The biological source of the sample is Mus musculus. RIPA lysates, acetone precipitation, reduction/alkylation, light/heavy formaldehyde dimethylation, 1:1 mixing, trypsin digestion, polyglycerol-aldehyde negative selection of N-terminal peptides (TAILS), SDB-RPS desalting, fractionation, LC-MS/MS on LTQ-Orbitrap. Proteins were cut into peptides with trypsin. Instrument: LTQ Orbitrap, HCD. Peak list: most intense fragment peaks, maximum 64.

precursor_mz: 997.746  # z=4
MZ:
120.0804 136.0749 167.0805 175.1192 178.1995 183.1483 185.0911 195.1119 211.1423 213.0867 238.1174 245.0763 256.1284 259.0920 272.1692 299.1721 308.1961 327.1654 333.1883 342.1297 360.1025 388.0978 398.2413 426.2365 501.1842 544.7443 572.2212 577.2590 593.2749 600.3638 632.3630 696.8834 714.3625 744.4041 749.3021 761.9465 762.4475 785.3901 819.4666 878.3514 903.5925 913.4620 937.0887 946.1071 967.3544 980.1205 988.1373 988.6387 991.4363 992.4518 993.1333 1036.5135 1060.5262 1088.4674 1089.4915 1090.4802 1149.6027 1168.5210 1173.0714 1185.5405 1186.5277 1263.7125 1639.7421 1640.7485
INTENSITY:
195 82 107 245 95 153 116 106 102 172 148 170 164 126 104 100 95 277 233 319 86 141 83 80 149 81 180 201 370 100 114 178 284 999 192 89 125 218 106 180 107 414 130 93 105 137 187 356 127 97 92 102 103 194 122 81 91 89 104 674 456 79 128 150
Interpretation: (+32.06)-M(+15.99)IK(+32.06)LGLGIDEDEVTAEEPSAAVPDEIPPLEGDEDASR (confidence 40%); else something else (confidence 60%)
Observed mass: 3986.955 Da
Fragment ions: 175.1192 (y1), 333.1883 (y3), 577.2590 (y5), 749.3021 (y7), 878.3514 (y8), 991.4363 (y9), 544.7443 (y10(2+)), 1185.5405 (y11), 593.2749 (y11(2+)), 1639.7421 (y15), 1168.5210 (y11-NH3), 238.1174 (int(PSA-H2O)), 256.1284 (int(PSA)), 308.1961 (int(IPP)), 327.1654 (int(PSAA)), 342.1297 (int(PDE)), 360.1025 (int(DED)), 426.2365 (int(PSAAV)), 1640.7485 (y15 iso1)